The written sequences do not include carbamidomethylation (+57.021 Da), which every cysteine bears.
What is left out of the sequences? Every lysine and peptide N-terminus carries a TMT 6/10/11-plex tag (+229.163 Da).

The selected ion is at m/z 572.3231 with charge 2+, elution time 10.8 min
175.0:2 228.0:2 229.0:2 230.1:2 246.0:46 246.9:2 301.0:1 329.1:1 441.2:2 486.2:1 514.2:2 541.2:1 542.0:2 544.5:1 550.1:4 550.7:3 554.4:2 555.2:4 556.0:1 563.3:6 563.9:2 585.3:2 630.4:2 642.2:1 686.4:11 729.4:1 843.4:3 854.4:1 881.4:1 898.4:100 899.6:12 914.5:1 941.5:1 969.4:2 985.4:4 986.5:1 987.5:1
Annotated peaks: 175.0 [y1 +R], 246.0 [y2 +A], 630.4 [y6], 843.4 [y8 +NV], 514.2 [b3 +ANV], 585.3 [b4 +A], 686.4 [b5 +T], 898.4 [b7 +PD], 229.0 [y2-NH3], 563.3 [p-H2O^2], 899.6 [b7 iso1]
Interpretation: ANVATPDAR
Confidence in the match: 99%
Elemental formula: C45[13C]4H83N14[15N]O16
Monoisotopic mass: 1142.6247 Da
Intensity explained: 80%
Backbone bonds with an ion: 6 of 8
Protein: 6,7-dimethyl-8-ribityllumazine synthase (ribH, P61717)
Stretches of unproven order: N2-V3, P6-D7

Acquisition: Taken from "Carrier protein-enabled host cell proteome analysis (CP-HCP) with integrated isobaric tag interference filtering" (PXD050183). Organism: Escherichia coli. Sample details: strain: DH5-alpha; material: cell lysate digest; medium: LB broth. The digesting enzyme was trypsin. Acquired on Orbitrap Fusion with CID. Fragment tolerance: 0.5 m/z.